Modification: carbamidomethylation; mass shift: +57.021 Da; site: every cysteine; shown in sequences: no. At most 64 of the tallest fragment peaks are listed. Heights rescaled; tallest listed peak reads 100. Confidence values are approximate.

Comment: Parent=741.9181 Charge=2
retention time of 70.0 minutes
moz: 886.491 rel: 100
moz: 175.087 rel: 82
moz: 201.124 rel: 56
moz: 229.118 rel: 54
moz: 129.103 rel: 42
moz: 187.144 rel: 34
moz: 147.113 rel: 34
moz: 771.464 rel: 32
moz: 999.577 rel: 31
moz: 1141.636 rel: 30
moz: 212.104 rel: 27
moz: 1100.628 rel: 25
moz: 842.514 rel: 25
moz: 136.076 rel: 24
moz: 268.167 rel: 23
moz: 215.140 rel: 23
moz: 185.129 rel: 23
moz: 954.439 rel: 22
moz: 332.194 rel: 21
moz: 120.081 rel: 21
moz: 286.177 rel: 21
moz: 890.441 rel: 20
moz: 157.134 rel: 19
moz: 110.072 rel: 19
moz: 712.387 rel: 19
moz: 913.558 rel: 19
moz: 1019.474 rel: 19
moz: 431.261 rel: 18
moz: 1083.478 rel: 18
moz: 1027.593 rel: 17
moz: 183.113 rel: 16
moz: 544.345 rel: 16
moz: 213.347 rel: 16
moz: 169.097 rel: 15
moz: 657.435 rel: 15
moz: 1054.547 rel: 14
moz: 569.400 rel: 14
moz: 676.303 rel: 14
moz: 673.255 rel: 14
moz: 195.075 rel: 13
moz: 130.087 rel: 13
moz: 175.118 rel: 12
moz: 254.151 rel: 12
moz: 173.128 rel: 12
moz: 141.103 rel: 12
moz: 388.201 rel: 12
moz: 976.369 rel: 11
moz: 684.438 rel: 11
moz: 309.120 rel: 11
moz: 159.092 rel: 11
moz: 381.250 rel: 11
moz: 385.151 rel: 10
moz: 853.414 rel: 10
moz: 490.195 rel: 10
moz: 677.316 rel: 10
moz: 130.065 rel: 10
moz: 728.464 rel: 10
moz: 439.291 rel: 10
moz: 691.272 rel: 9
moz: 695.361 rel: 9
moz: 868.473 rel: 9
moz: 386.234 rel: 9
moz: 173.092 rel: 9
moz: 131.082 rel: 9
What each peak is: y1 = 147.113 | y3 = 332.194 | y4 = 431.261 | y5 = 544.345 | y6 = 657.435 | y7 = 728.464 | y8 = 842.514 | y9 = 913.558 | y10 = 1027.593 | y11 = 1141.636 | b2 = 229.118 | y1-H2O = 129.103 | y1-NH3 = 130.087 | a2 = 201.124
Likeliest peptide: DLINNANALLVNAK (firm, 99%)
Precursor error: +1.0 ppm
Matched intensity: 28%
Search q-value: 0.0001
Source protein: Laminin subunit alpha-3 (lama3, A0A8M9Q7C5)
Residues: 622-635
Species: Danio rerio
Observed mass: 1481.822 Da

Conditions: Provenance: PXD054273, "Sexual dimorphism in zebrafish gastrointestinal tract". Organism: Danio rerio. Recorded for this sample: material: gastrointestinal tract. Proteins were cut into peptides with trypsin. The fragmentation method was HCD, and the measurements were made on Q Exactive HF.